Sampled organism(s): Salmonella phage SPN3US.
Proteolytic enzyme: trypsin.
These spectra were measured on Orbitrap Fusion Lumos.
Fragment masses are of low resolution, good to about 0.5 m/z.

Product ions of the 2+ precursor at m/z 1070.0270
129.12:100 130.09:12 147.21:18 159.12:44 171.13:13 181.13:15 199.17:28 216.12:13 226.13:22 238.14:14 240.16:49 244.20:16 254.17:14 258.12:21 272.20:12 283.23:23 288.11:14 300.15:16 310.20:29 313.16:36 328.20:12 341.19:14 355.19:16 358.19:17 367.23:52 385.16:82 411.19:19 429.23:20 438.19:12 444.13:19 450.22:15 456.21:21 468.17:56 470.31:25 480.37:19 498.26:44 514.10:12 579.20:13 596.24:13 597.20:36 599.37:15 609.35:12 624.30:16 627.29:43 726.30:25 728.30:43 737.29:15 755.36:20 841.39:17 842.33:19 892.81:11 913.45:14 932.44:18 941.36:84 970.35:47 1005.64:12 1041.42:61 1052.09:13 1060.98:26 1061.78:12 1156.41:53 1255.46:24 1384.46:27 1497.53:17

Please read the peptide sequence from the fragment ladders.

At charge 2+, a precursor m/z of 1070.0270 gives a neutral mass of 2138.039 Da.

The y series goes from the C-terminus, and its starting value is water plus a proton (19.018):
y2 310.20: +291.18 = a mass that would fit C(+57.02) + M, or K/Q + Y
y3 411.19: +100.99 = T
y4 468.17: +56.98 = G
y5 597.20: +129.03 = E
y6 728.30: +131.10 = M
y7 913.45: +185.15 = K(+57.02)
y8 970.35: +56.90 = G
y9 1041.42: +71.07 = A
y10 1156.41: +114.99 = D
y11 1255.46: +99.05 = V
y12 1384.46: +129.00 = E
y13 1497.53: +113.07 = L/I
From the last y ion to the whole peptide (MH+): 641.52 = an unassigned stretch

b ions read from the N-terminal end; the starting point is a proton (1.007):
b2 258.12: +257.11 = a mass that would fit A + W, or C(+57.02) + P, or E + K/Q, or R + T
b3 355.19: +97.07 = P
b4 456.21: +101.02 = T
b6 755.36: +299.15 = a mass that would fit L/I + W

Given the precursor mass, the b ion at 456.21 and the y ion at 1497.53 break bonds that are 186.31 apart: W

Reading, N- to C-terminus: <257.11>PTWLEVDAGK(cam)MEGT<291.18> (unresolved stretches are given as masses). Any L could be I.

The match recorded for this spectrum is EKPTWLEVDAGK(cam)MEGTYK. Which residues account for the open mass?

257.11: EK, 257.138 by calculation
291.18: YK, 291.158 by calculation
The peptide's calculated mass is 2138.035 Da.

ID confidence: probable, 90%
Peak labels: 310.20 [y2], 411.19 [y3], 468.17 [y4], 597.20 [y5], 728.30 [y6], 913.45 [y7], 970.35 [y8], 1041.42 [y9], 1156.41 [y10], 1255.46 [y11], 1384.46 [y12], 1497.53 [y13], 842.33 [y14^2], 892.81 [y15^2], 941.36 [y16^2], 1005.64 [y17^2], 258.12 [b2], 355.19 [b3], 456.21 [b4], 755.36 [b6], 129.12 [y1-18], 450.22 [y4-18], 240.16 [b2-18], 438.19 [b4-18], 624.30 [b5-18], 737.29 [b6-18], 579.20 [y5-18 or y10^2], 1060.98 [precursor-18^2], 159.12 [immonium W]